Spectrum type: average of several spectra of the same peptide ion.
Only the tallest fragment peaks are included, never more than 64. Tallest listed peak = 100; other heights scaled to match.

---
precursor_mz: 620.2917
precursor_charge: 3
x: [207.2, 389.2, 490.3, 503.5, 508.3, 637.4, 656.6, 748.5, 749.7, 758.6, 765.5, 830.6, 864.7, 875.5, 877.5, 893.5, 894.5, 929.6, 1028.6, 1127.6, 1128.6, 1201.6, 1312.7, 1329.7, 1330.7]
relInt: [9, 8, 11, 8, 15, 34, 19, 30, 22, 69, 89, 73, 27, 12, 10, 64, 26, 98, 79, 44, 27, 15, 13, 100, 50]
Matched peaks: 765.5: y6, 893.5: y7 +Q, 1127.6: y9 +SF, 1329.7: y11 +SD, 758.6: y12^2 +W, 748.5: y6-17, 875.5: y7-18, 1312.7: y11-17, 656.6: y11-18^2, 864.7: y14-18^2, 894.5: y7 M+1, 1128.6: y9 M+1, 1330.7: y11 M+1
Top candidate: LETWSDSFQEAFDRK (very likely, 90%)
Modifications: none; Molecular formula: C83H119N21O28; Matched intensity: 60%; Bond coverage: 5 of 14; Order not shown by the fragments: L1-T3, S5-D6, S7-F8, E10-K15

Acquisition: Derived from Zea mays. Ion dissociation was performed by HCD. Low-resolution MS/MS; allow 0.5 m/z on fragment masses.